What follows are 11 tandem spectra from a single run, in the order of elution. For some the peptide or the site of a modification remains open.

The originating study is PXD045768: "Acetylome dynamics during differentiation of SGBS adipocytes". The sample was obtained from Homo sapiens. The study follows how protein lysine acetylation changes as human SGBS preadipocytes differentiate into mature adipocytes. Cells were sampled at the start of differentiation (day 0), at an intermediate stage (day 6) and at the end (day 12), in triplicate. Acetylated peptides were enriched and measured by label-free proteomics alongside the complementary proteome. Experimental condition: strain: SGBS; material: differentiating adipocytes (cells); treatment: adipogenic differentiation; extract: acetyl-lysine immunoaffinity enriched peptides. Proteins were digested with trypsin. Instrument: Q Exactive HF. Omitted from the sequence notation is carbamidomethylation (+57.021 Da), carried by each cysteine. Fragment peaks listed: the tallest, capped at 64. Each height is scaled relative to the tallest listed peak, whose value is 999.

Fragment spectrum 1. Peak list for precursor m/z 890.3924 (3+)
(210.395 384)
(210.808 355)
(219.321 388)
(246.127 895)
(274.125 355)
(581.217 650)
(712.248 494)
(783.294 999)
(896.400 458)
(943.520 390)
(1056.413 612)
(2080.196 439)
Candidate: CIGKPGGSLDNSEQK[+42.0106]CIAMCMDR
Match confidence: 30%
Other candidates: CIGK[+42.0106]PGGSLDNSEQKCIAMCMDR 30%; another sequence or form 40%
Positional isomers that this scan does not fully resolve.
Fragment assignments (best match): y6 (783.294) | a2 (246.127) | y4 (581.217) | y8 (1056.413) | y5 (712.248) | b2 (274.125)

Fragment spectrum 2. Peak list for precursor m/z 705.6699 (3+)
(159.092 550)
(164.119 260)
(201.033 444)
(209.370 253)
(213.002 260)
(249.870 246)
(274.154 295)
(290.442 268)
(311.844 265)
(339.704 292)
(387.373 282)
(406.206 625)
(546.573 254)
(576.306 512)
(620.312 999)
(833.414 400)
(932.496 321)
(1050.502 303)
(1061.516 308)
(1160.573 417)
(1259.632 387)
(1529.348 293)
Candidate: GCWDSIHVVEVQEK[+42.0106]SSGR
Match confidence: 90%
Calculated mass: 2113.9851 Da; Residues whose order the peaks leave open: G1-V8, Q12-E13, S15-R18
Fragment assignments: y4 (406.206) | Imm-W (159.092) | y5 (576.306) | y10 (1160.573) | y7 (833.414) | y8 (932.496) | y9 (1061.516)

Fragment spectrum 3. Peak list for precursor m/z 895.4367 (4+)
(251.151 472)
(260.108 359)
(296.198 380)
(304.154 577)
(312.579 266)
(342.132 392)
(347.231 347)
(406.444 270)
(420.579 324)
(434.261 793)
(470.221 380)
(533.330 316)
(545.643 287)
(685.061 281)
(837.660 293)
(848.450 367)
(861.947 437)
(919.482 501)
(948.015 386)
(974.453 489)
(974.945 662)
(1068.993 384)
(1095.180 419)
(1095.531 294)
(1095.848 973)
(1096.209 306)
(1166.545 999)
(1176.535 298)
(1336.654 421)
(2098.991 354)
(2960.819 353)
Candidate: VPVPEDKYTAQVDAEEKEDVK[+42.0106]SCAEWVSLSK
Match confidence: 85%
Other candidates: another sequence or form 15%
Calculated mass: 3577.7134 Da; Residues whose order the peaks leave open: V1-V3, P4-D13, A14-V20, S22-C23, E25-W26, L29-K31
Fragment assignments: y10 (1166.545) | y4 (434.261) | y8 (919.482) | y11 (1336.654) | y28^3 (1095.180) | y18^2 (1068.993) | PEDK internal (470.221) | b3 (296.198) | y7 (848.450) | y3 (347.231) | y5 (533.330)

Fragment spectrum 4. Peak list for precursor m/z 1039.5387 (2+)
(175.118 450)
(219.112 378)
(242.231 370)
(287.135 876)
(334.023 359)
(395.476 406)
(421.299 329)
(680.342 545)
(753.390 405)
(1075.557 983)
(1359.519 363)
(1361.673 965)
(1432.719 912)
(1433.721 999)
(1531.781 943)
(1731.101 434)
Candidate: TNAFLVATNAPQAVLYNDR
Match confidence: 90%
Calculated mass: 2077.0593 Da; Residues whose order the peaks leave open: T1-A3, F4-L5, T8-A10, P11-V14, L15-D18
Fragment assignments: y13+i (1433.721) | y9 (1075.557) | y12 (1361.673) | y14 (1531.781) | y13 (1432.719) | b3 (287.135) | y5 (680.342) | y1 (175.118) | AF internal (219.112)

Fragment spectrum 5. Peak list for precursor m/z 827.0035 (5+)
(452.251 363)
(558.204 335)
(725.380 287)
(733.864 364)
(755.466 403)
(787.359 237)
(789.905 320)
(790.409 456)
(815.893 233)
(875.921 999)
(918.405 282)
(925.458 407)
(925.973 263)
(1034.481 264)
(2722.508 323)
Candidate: TKPSDEEMLFIYGHYK[+42.0106]QATVGDINTERPGMLDFTGK
Match confidence: 50%
Other candidates: TK[+42.0106]PSDEEMLFIYGHYKQATVGDINTERPGMLDFTGK 10%; another sequence or form 40%
Positional isomers that this scan does not fully resolve.
Fragment assignments (best match): y16^2 (875.921) | y14^2+i (790.409) | y17^2 (925.458) | y4 (452.251) | PSDEE internal (558.204) | y14^2 (789.905) | b8 (918.405) | b7 (787.359) | b14-18^2 (815.893)

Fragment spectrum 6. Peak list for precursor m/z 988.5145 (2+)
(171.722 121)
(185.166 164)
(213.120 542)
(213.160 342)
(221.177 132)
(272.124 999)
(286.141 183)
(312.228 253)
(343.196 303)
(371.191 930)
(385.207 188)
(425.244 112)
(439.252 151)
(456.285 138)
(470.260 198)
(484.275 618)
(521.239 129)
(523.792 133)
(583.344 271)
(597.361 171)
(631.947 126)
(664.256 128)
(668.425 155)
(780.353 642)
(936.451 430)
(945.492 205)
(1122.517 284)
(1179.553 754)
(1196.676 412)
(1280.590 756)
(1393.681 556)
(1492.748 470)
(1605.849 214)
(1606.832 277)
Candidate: EK[+42.0106]AIVREM[+15.9949]CNVVWRK
Match confidence: 45%
Other candidates: [+42.0106]-EKAIVREM[+15.9949]CNVVWRK 15%; another sequence or form 40%
Positional isomers that this scan does not fully resolve.
Fragment assignments (best match): b3 (371.191) | b4 (484.275) | y10 (1393.681) | y11 (1492.748) | a3 (343.196) | b5 (583.344)

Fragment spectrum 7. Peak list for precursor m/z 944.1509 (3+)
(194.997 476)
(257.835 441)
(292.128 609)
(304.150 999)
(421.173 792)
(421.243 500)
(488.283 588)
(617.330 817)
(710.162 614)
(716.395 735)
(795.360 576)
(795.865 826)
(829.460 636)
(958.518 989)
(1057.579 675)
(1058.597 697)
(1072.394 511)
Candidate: SGFEPASLKEEVGEEAIVELVENGK[+42.0106]K
Match confidence: 85%
Other candidates: SGFEPASLKEEVGEEAIVELVENGKK[+42.0106] 5%
Positional isomers that this scan does not fully resolve.
Calculated mass: 2829.4284 Da; Residues whose order the peaks leave open: S1-F3, P5-E15, A16-I17, E19-L20, N23-K26
Fragment assignments (best match): y8 (958.518) | b15^2+i (795.865) | y5 (617.330) | b4 (421.173) | y6 (716.395) | y9 (1057.579) | b3 (292.128) | y4 (488.283) | b15^2 (795.360)

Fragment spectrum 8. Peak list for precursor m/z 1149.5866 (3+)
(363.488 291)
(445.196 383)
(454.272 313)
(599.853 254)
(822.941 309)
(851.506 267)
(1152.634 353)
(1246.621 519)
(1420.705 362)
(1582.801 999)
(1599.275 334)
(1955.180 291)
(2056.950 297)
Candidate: LEDSLWVSLTDQHVQLPMAMTAENLAVK[+42.0106]HK
Match confidence: 60%
Other candidates: another sequence or form 40%
Fragment assignments: y14 (1582.801) | b4 (445.196) | y10 (1152.634) | y3 (454.272) | y7 (851.506)

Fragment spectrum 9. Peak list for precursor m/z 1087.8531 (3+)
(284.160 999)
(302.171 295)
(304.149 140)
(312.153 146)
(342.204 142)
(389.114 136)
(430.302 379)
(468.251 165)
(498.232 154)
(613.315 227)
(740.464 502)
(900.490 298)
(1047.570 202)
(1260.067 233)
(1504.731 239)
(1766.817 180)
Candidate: STLIDTLFNTNFEDYESSHFCPNVK[+42.0106]LK
Match confidence: 60%
Other candidates: another sequence or form 40%
Fragment assignments: b3-18 (284.160) | y6 (740.464) | y3 (430.302) | y7 (900.490) | b3 (302.171) | b6-18 (613.315) | y8 (1047.570) | LID internal (342.204)

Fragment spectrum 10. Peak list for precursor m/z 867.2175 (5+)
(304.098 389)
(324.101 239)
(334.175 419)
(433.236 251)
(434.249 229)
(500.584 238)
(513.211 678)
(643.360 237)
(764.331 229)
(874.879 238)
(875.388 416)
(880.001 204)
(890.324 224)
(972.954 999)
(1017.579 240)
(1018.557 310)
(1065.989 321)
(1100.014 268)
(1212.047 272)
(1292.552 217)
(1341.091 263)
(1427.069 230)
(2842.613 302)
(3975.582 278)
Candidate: GLVDKFPLFMAVYK[+42.0106]VCYEGQPVGEFIHCLQNHPEHM
Match confidence: 55%
Other candidates: GLVDK[+42.0106]FPLFMAVYKVCYEGQPVGEFIHCLQNHPEHM 5%; another sequence or form 40%
Positional isomers that this scan does not fully resolve.
Fragment assignments (best match): y16^2 (972.954) | y4 (513.211) | AVY internal (334.175) | y14^2+i (875.388) | y22^2 (1341.091) | b9 (1017.579) | y14^2 (874.879)

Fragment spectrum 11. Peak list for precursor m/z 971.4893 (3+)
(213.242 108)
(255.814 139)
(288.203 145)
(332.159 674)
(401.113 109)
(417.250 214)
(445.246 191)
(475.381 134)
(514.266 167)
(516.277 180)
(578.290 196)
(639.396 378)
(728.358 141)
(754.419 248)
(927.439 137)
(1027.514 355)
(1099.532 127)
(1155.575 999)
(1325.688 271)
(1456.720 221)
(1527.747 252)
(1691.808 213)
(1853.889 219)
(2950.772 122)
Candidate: SIPAYLAETLYYAMK[+42.0106]GAGTDDHTLIR
Match confidence: 90%
Calculated mass: 2911.4426 Da; Residues whose order the peaks leave open: S1-L10, G16-A17, G18-D20, H22-L24, I25-R26
Fragment assignments: y11 (1155.575) | PAY internal (332.159) | y5 (639.396) | y9 (1027.514) | y12 (1325.688) | y14 (1527.747) | y6 (754.419) | b13 (1456.720) | y16 (1853.889) | y11^2 (578.290) | IPAY internal (445.246) | y9^2 (514.266) | y2 (288.203) | y16^2 (927.439)